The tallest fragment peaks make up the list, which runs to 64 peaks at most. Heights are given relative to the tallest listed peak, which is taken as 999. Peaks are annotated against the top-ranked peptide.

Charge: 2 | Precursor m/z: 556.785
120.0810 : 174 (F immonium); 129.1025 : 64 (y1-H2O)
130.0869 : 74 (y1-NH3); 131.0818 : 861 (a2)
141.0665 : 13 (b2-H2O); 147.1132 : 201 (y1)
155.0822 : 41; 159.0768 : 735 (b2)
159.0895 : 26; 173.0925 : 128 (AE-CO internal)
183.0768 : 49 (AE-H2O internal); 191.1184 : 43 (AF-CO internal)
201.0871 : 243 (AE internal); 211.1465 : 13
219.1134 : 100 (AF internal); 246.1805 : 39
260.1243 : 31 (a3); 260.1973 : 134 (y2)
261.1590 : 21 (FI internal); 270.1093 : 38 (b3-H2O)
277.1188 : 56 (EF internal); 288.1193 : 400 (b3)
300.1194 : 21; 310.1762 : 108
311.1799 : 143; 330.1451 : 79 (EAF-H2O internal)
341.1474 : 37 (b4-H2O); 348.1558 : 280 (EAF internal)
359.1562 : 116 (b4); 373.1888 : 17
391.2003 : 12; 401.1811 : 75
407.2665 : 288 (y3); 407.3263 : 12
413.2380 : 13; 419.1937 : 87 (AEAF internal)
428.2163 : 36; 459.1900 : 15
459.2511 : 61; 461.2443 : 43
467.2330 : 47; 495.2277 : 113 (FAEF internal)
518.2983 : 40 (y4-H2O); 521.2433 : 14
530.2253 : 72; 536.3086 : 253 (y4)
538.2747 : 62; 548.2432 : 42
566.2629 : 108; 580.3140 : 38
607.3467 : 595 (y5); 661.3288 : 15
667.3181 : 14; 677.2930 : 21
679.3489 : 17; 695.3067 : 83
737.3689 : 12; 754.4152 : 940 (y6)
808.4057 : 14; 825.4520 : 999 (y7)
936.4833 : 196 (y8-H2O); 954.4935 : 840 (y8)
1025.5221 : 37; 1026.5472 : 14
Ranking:
1. SAEAFAEFIK: 0.99
PTMs: none
Monoisotopic mass: 1111.5550 Da
Bonds covered: 8 of 9
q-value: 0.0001
Protein match: Endoplasmic reticulum resident protein 44 isoform X2 (LOC113504396, A0A7E5WP10)
Measured neutral mass: 1111.555 Da
Order not fixed by the main ion series: S1-A2

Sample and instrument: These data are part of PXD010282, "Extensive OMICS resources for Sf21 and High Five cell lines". Organisms in this study: Spodoptera frugiperda and Trichoplusia ni. Sample conditions: strain: High Five; material: cells; extract: tryptic peptides, high pH reversed-phase prefractionated; method: MaxQuant Andromeda peak list, HCD FTMS. Peptides were produced with trypsin as the protease. These are deconvoluted peaks, so an ion of higher charge, the precursor included, can appear at its 1+ m/z.